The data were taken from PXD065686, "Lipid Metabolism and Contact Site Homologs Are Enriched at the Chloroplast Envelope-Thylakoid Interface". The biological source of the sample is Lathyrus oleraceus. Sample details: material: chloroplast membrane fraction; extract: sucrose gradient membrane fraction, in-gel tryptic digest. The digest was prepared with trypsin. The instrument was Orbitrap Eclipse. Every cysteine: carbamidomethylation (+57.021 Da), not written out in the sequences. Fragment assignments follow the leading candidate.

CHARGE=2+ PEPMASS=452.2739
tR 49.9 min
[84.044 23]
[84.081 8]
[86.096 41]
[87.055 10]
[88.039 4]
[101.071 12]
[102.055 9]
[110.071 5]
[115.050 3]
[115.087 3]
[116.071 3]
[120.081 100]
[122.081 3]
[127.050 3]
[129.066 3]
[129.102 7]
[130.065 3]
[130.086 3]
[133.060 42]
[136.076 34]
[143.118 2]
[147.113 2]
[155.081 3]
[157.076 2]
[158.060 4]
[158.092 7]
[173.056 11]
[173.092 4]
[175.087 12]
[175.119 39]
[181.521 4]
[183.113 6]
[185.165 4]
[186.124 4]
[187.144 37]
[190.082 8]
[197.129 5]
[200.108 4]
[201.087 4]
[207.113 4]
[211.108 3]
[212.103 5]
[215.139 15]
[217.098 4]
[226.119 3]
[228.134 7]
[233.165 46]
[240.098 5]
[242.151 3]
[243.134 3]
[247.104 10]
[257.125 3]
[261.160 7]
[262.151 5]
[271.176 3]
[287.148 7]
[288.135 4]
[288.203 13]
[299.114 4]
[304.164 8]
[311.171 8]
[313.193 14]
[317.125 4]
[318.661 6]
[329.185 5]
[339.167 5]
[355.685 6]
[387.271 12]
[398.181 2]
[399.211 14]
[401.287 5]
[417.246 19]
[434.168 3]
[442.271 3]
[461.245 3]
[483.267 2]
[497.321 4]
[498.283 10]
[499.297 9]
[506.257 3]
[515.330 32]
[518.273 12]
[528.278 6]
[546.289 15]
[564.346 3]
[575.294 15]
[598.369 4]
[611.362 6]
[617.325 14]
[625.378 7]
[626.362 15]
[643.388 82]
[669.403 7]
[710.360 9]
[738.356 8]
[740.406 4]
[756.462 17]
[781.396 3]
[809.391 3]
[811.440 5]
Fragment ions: {"84.044": "imm Q-NH3", "86.096": "imm L/I", "101.071": "imm Q", "120.081": "imm F", "158.092": "y1-NH3", "175.119": "y1", "233.165": "a2", "261.160": "b2", "271.176": "y2-NH3", "288.203": "y2", "387.271": "y3", "497.321": "y4-H2O", "515.330": "y4", "626.362": "y5-NH3", "643.388": "y5"}
Best candidate: FLQQVLR (99%)